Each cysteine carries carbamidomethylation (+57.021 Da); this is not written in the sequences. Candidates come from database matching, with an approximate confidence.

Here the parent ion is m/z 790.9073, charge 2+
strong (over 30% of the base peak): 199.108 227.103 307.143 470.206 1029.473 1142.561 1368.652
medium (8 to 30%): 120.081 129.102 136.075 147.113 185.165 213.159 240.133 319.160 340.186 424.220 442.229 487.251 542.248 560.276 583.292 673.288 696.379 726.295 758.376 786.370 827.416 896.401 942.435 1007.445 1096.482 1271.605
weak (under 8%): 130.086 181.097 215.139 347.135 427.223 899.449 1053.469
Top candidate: LVPELSDMIIYCK - 0.99
PTMs: only the fixed ones | Chemical formula: C71H117N15O21S2 | Calculated monoisotopic mass: 1579.7990 Da | Mass error: +0.7 ppm | Explained intensity: 75% | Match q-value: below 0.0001 | Protein match: 1-phosphatidylinositol 4,5-bisphosphate phosphodiesterase delta-1 (Plcd1, P10688) | Protein positions: 488-500 | Taxon: Rattus norvegicus | Measured neutral mass: 1579.800 Da | Order not fixed by the main ion series: L1-V2
Peak identities: int. PE (227.103); y11+ (1368.652); y9+ (1142.561); int. PE-CO (199.108); y3+ (470.206); y8+ (1029.473); y2+ (307.143); a2+ (185.165); int. PEL (340.186); y4+ (583.292); y10+ (1271.605); imm. Y (136.075); int. PELSDM (673.288); y1+ (147.113); b2+ (213.159); y7+ (942.435); int. PELSD (542.248); y1-H2O+ (129.102); y5+ (696.379); y6+ (827.416); y1-NH3+ (130.086)

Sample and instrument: The specimen is from Rattus norvegicus. Digested with trypsin. Instrument: Q Exactive.